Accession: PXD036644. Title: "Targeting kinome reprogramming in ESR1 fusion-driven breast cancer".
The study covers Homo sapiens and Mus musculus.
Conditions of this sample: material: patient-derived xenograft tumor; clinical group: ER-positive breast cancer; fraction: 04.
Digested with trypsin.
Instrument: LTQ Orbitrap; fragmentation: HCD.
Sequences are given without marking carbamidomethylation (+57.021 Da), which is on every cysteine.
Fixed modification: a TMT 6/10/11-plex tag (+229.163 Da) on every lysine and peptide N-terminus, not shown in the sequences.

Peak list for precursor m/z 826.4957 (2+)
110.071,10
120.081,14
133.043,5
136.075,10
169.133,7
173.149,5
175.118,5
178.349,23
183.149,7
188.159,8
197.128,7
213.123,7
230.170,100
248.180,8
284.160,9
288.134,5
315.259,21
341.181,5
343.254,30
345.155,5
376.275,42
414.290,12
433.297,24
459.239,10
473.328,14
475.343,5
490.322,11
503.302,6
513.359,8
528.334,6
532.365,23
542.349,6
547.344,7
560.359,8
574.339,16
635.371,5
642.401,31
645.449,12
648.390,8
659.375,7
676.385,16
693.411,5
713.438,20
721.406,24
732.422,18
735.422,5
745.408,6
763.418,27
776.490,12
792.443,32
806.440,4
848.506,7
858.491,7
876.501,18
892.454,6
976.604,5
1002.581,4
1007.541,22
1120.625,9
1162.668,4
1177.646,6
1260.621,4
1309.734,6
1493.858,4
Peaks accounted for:
mz,ion
376.275,y1 +K
475.343,y2 +V
532.365,y3 +G
645.449,y4 +I
776.490,y5 +M
976.604,y7 +SI
1162.668,y9 +GE
1309.734,y10 +F
343.254,b1 +I
490.322,b2 +F
547.344,b3 +G
676.385,b4 +E
763.418,b5 +S
876.501,b6 +I
1007.541,b7 +M
1120.625,b8 +I
1177.646,b9 +G
745.408,b5-H2O
858.491,b6-H2O
315.259,a1
648.390,a4
735.422,a5
848.506,a6
120.081,imm. F
230.170,tag ion
Top candidate: IFGESIMIGVK 0.99
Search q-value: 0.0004
Residues the ladder does not order: none